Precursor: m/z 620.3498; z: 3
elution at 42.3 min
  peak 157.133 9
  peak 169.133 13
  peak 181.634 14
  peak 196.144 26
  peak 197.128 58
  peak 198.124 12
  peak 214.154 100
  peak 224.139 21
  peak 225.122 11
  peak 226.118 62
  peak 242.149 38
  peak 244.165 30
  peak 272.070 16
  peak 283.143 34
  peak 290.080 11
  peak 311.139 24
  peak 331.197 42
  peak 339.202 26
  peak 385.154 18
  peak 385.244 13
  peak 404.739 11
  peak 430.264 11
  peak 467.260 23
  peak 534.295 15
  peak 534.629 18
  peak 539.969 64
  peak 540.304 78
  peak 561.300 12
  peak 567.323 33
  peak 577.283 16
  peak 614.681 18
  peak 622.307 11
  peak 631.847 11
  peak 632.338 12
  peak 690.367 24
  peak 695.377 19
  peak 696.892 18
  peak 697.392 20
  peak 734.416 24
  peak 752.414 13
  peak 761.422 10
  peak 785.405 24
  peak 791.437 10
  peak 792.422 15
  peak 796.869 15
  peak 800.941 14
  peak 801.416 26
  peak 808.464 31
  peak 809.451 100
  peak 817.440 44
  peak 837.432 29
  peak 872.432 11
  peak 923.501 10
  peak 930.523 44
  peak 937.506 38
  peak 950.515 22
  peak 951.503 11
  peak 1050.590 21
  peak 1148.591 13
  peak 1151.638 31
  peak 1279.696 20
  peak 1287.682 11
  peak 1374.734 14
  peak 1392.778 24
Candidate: QLPQLQTLELQHVSPK - near certain
Modifications: none; Molecular formula: C83H139N23O25; Theoretical neutral mass: 1858.0312 Da; Mass error: -2.0 ppm; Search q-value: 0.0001; Protein's organism: Saccharomyces cerevisiae; Order not fixed by the main ion series: Q1-L2, P15-K16
Peak identities: y2 (244.17), y3 (331.20), y4 (430.26), y5 (567.32), y6 (695.38), y7 (808.46), y7++ (404.74), y8 (937.51), y9 (1050.59), y10 (1151.64), y11 (1279.70), y12 (1392.78), y12++ (696.89), y14+++ (539.97), b2 (242.15), b3 (339.20), b4 (467.26), b7 (809.45), y13-NH3++ (752.41), y14-NH3++ (800.94), b2-H2O (224.14), b2-NH3 (225.12), b7-H2O (791.44), b7-NH3 (792.42), a2 (214.15), int PQ-CO (198.12), int PQ (226.12), y14+++ iso1 (540.30), y12++ iso1 (697.39)

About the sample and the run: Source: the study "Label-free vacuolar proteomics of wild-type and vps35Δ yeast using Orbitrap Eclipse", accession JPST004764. Sample origin: Saccharomyces cerevisiae. The study asks which proteins, especially retromer cargoes, accumulate in the vacuole when the retromer subunit Vps35 is missing. Vacuoles were isolated from wild-type and vps35 deletion budding yeast grown to stationary phase and compared by label-free proteomics. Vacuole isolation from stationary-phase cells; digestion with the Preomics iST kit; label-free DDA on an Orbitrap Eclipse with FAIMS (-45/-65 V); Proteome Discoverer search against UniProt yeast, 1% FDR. Conditions of this sample: strain: BY4741; material: isolated vacuoles; genotype: vps35 deletion; time: stationary phase. Digestion enzyme: trypsin. Instrument: Orbitrap Eclipse, HCD.